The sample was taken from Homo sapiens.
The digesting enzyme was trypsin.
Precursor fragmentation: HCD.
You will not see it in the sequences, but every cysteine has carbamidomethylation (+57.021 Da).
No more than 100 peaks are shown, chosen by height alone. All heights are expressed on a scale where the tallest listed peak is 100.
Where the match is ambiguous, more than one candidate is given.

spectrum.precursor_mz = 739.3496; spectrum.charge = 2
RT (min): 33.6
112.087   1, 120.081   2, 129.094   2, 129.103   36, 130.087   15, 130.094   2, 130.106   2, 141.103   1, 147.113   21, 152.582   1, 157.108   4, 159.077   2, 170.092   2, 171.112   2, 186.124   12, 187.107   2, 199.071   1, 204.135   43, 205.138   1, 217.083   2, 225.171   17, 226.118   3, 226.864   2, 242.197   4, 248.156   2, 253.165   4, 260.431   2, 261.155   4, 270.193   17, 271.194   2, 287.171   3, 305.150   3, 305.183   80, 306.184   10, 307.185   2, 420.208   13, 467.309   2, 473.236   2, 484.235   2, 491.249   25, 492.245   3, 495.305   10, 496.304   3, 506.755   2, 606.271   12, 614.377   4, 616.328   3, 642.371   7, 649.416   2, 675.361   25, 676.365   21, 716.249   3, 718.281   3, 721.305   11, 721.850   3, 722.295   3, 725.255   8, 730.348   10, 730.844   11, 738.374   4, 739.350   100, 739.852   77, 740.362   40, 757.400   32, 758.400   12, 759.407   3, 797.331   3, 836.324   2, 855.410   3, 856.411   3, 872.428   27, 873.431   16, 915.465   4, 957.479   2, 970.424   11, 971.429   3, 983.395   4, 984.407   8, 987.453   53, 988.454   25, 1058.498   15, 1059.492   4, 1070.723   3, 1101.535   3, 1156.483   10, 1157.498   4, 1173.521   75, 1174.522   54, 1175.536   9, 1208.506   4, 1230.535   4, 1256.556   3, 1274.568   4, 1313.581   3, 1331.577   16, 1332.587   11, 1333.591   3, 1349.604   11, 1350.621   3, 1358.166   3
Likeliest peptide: RLPQFDDDADTGK
How sure: 99%
Modified residues: none
Elemental formula: C62H96N18O24
Calculated mass: 1476.6845 Da
Precursor error: +0.1 ppm
Taxon: Homo sapiens
Order not shown by the fragments: R1-L2, P3-Q4
Fragment matches: immonium R-17 112.087 | immonium F 120.081 | y1-18 129.103 | y1-17 130.087 | y1-18 13C 130.106 | y1 147.113 | int(TG) 159.077 | y2-18 186.124 | y2-17 187.107 | int(DT-18) 199.071 | y2 204.135 | y2 13C 205.138 | int(DT) 217.083 | int(PQ) 226.118 | a2 242.197 | b2-17 253.165 | b2 270.193 | b2 13C 271.194 | y3-18 287.171 | y3 305.183 | y3 13C 306.184 | y3 13C2 307.185 | y4 420.208 | a4 467.309 | y5-18 473.236 | y5 491.249 | b4 495.305 | b4 13C 496.304 | y6 606.271 | a5 614.377 | b5 642.371 | y7 721.305 | precursor-18^2 730.348 | precursor-17^2 730.844 | precursor^2 739.350 | precursor^2 13C 739.852 | b6 757.400 | b6 13C 758.400 | b6 13C2 759.407 | y8 836.324 | b7-17 855.410 | b7-17 13C 856.411 | b7 872.428 | b7 13C 873.431 | b8-17 970.424 | b8-17 13C 971.429 | y9 983.395 | b8 987.453 | b8 13C 988.454 | b9 1058.498 | b9 13C 1059.492 | b10-17 1156.483 | b10 1173.521 | b10 13C 1174.522 | y11 1208.506 | b11-18 1256.556 | b11 1274.568 | b12-18 1313.581 | b12 1331.577 | b12 13C 1332.587 | b12 13C2 1333.591